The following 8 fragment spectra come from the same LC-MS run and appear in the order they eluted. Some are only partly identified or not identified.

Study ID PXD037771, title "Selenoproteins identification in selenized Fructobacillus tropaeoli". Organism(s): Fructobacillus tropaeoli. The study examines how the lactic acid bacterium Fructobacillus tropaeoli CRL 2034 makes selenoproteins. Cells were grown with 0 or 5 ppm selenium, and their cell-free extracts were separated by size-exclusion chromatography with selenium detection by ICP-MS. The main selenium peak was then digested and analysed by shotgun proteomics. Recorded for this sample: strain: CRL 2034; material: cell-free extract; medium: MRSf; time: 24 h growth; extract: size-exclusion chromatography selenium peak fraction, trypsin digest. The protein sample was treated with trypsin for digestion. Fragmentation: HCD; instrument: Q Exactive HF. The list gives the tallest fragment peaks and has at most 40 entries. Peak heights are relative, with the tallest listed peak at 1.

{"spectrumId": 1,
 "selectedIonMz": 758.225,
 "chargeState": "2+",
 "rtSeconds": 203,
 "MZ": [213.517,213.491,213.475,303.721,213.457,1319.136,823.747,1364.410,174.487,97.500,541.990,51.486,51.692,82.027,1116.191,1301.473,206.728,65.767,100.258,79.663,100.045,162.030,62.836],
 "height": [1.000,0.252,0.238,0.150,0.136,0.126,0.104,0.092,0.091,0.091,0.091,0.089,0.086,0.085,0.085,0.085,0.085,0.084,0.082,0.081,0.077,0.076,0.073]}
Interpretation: unknown

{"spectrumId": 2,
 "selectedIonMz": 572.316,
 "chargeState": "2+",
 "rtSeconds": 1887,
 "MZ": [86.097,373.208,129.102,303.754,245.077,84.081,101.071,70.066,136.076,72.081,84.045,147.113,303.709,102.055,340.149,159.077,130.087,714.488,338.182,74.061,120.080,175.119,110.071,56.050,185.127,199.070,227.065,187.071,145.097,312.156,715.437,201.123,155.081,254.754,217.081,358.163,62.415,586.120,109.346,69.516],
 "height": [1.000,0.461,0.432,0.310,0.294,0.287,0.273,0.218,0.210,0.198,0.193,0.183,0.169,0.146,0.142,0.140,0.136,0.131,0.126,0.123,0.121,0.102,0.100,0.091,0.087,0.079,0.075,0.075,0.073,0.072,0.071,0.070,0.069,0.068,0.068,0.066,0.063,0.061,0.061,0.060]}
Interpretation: EDLATLKPEK
Certainty: moderate, 80%
Runners-up: -
Peak identities:
ion	m/z
imm P	70.066
imm T	74.061
imm E-H2O	84.045
imm K-NH3	84.081
imm L/I	86.097
a1	102.055
y1-H2O	129.102
y1-NH3	130.087
y1	147.113
LA internal	185.127
a2	217.081
b2-H2O	227.065
b2	245.077
b3-H2O	340.149
b3	358.163
y3	373.208
y6	715.437

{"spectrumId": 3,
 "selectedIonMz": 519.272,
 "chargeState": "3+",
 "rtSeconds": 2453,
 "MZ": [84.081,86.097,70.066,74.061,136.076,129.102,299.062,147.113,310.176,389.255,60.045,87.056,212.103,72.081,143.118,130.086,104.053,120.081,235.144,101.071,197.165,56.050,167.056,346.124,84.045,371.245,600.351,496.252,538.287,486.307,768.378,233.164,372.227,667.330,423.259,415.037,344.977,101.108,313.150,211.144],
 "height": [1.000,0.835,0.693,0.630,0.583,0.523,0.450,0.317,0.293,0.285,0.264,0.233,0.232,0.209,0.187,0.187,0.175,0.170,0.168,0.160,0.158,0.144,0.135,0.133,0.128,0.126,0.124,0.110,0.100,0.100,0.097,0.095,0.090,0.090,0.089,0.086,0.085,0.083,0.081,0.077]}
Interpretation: no reliable match

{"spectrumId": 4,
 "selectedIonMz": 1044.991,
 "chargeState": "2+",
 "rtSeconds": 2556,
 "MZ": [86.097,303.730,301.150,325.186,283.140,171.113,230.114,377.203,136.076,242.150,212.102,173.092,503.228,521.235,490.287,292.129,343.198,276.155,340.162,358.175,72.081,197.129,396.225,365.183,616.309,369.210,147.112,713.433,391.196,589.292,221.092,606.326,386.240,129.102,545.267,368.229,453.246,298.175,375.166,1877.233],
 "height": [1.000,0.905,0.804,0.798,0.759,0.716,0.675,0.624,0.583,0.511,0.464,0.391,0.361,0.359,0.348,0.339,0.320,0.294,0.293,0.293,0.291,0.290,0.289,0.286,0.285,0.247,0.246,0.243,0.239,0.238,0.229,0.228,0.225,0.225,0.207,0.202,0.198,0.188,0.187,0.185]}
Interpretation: no confident match

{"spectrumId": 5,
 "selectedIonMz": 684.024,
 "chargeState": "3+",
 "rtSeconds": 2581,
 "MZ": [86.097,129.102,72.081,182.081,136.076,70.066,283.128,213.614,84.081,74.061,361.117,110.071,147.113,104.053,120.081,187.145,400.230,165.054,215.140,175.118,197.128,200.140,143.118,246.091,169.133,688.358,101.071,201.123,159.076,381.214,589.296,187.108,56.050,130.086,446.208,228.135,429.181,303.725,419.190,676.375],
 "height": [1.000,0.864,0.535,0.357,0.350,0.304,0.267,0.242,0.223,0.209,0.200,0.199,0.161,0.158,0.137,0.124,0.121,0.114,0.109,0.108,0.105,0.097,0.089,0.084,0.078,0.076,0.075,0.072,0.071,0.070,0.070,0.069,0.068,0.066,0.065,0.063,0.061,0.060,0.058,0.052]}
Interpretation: AKDGLELHDGQVVVAEVDR
Certainty: weak, 50%
Runners-up: -
Peak identities:
ion	m/z
imm V	72.081
imm K-NH3	84.081
imm L/I	86.097
imm Q	101.071
imm H	110.071
y1	175.118
b2	200.140
y5	589.296
y6	688.358

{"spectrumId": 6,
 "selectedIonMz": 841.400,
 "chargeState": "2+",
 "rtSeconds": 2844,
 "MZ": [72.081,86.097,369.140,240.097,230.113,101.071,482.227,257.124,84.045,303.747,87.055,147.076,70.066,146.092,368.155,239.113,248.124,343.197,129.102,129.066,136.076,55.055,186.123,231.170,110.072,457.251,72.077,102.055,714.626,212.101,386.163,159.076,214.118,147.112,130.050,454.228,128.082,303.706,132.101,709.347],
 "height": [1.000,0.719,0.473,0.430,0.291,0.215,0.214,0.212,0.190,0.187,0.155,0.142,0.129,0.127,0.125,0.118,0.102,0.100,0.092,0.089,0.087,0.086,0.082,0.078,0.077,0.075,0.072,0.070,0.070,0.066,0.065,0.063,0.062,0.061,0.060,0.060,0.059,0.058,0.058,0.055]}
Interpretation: QQELLDTHQDENVL
Certainty: very weak, 35%
Runners-up: -
Peak identities:
ion	m/z
imm V	72.081
imm E-H2O	84.045
imm L/I	86.097
imm N	87.055
a1	101.071
imm E	102.055
imm H	110.072
y1	132.101
NV-CO internal	186.123
NV internal	214.118
y2	231.170
b2-H2O	239.113
b2-NH3	240.097
b2	257.124
b3-H2O	368.155
b3-NH3	369.140
b3	386.163
b4-NH3	482.227
b6-H2O	709.347

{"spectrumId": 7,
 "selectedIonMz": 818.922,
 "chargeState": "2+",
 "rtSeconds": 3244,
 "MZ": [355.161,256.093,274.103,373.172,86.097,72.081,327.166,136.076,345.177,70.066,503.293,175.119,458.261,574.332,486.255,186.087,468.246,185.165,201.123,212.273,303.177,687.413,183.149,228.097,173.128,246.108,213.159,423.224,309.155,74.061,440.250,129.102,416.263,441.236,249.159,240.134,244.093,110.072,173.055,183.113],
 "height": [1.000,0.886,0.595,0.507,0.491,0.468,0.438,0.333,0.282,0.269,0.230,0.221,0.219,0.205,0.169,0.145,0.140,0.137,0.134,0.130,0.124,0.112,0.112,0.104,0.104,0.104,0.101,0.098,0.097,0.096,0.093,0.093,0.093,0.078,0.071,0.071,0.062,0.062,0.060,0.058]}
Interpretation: unassigned

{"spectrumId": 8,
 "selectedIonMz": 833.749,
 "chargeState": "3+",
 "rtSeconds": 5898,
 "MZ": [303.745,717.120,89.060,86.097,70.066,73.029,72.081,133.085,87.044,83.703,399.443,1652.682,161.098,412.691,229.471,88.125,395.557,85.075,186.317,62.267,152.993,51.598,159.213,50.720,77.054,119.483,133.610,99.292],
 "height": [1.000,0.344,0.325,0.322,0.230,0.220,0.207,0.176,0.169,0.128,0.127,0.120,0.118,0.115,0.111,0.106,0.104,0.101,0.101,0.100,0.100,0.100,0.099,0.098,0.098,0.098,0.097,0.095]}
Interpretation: none found